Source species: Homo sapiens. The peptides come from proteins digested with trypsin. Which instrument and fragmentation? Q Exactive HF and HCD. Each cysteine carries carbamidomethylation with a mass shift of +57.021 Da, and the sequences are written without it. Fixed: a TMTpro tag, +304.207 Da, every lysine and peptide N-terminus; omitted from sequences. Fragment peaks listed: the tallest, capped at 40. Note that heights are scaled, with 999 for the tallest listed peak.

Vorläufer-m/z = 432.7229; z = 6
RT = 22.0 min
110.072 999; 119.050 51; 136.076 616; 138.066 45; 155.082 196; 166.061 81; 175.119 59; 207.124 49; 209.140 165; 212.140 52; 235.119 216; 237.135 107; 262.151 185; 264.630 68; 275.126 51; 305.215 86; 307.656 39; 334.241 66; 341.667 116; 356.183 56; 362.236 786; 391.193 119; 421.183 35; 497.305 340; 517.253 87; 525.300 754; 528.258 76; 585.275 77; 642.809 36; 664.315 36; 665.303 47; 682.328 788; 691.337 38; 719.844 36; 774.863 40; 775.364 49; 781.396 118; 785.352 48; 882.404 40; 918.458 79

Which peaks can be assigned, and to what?
175.119 (y1) | 262.151 (y2) | 391.193 (y3) | 528.258 (y4) | 264.630 (y4++) | 585.275 (y5) | 682.328 (y6) | 341.667 (y6++) | 781.396 (y7) | 918.458 (y8) | 362.236 (b1) | 525.300 (b2) | 664.315 (y6-H2O) | 665.303 (y6-NH3) | 774.863 (y14-NH3++) | 334.241 (a1) | 497.305 (a2) | 155.082 (int(GP)) | 207.124 (int(PH-CO)) | 209.140 (int(HV-CO)) | 235.119 (int(PH)) | 237.135 (int(HV)) | 275.126 (int(HH)) | 421.183 (int(PGHE)) | 517.253 (int(PPHQG)) | 110.072 (immonium H) | 136.076 (immonium Y) | 305.215 (tag ion) | 775.364 (y14-NH3++ 13C)

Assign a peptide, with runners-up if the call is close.
#1 GYLGPPHQGPPMHHVPGHESR - 99%

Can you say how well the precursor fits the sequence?
Referenced to the computed m/z of 432.7229, the error is 0.0 ppm.

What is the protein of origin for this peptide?
Cleavage stimulation factor subunit 2 (CSTF2, P33240), residues 345 to 365.

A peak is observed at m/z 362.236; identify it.
Peak m/z 362.236 -> b1: the first residue (G), charge 1+.

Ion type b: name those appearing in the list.
b1 and b2.